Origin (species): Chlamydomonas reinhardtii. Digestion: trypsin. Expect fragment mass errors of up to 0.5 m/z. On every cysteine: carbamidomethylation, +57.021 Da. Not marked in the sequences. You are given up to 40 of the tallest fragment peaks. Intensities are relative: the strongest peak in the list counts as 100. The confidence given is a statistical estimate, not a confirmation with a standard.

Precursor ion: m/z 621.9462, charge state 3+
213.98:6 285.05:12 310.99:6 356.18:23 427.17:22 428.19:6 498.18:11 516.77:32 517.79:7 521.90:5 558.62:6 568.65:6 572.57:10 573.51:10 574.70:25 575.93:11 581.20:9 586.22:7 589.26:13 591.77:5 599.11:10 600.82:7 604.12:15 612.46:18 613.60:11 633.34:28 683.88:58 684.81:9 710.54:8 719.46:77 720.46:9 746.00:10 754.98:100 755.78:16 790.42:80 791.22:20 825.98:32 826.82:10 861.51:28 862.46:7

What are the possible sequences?
  AAAAAAATDANDRAEDM(ox)GR (prob. 0.99)

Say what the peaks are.
y11++ at 633.34, y12++ at 683.88, y13++ at 719.46, y14++ at 754.98, y15++ at 790.42, y16++ at 825.98, y17++ at 861.51, y17+++ at 574.70, b4 at 285.05, b5 at 356.18, b6 at 427.17, b7 at 498.18, b8 at 599.11, b13++ at 586.22, b8-H2O at 581.20, b14-H2O++ at 612.46, b6 iso1 at 428.19

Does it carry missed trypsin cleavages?
1, after R13.

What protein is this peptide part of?
Uncharacterized protein (CHLRE_06g255100v5, A0A2K3DMB8), residues 484 to 502.

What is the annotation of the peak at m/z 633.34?
Ion y11++ is the peak at m/z 633.34: the last 11 residues (DANDRAEDMGR), charge 2+.

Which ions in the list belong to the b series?
b4, b5, b6, b7, b8 and b13.